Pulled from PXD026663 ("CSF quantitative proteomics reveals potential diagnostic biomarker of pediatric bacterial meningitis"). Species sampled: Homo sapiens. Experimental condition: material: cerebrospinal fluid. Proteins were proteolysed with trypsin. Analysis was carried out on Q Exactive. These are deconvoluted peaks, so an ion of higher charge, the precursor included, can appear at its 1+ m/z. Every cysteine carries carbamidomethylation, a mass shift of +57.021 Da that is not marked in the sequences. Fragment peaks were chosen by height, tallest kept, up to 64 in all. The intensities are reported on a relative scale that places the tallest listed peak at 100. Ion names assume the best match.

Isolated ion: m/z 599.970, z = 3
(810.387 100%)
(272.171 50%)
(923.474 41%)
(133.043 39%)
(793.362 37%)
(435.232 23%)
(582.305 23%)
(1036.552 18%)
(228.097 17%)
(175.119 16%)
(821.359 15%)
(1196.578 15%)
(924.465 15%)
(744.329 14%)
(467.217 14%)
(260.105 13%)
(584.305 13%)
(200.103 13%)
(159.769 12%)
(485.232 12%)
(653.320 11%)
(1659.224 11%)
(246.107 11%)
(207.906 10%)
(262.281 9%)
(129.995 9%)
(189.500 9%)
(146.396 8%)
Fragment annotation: y1 +R = 175.119; y2 +P = 272.171; y3 +Y = 435.232; y4 +F = 582.305; y6 +NN = 810.387; y7 +L = 923.474; y8 +L = 1036.552; y9 +C = 1196.578; b3 +SGT = 246.107; y6-NH3 = 793.362; b3-H2O = 228.097; b6-H2O = 485.232; b7-H2O = 584.305; b8-H2O = 744.329; VC internal = 260.105; imm C(cam) = 133.043
Peptide matches: {"SGTASVVCLLNNFYPR": "very high"}
Calculated mass: 1796.8880 Da
Matched intensity: 77%
Bonds covered: 9 of 15
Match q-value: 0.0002
Order not fixed by the main ion series: S1-T3, A4-V7